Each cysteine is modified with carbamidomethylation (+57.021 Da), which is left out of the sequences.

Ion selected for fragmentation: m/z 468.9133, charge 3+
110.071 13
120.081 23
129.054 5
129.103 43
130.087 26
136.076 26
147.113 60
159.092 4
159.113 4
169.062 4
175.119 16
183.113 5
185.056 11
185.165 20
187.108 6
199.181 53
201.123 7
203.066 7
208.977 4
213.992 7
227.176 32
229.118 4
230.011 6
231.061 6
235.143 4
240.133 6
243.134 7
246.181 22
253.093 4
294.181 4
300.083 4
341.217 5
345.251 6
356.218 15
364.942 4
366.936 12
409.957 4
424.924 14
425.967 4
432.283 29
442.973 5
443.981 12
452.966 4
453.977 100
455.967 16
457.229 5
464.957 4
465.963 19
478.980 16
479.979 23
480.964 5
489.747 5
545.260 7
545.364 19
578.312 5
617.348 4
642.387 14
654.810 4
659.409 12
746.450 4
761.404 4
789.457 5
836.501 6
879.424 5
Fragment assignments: 129.103 is y1-H2O+, 130.087 is y1-NH3+, 147.113 is y1+, 199.181 is a2+, 227.176 is b2+, 246.181 is y2+, 345.251 is y3+, 432.283 is y4+, 457.229 is b4+, 545.364 is y5+, 642.387 is y6-NH3+, 659.409 is y6+
What it could be:
1. IIDDSDSNLSVVK, 50%
2. ILDDSDSNLSVVK, 50%
These differ only by I and L, which have the same mass.
Measured neutral mass: 1403.718 Da

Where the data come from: The biological source of the sample is Homo sapiens. Proteins were subjected to digestion with trypsin. Peptide fragmentation: HCD.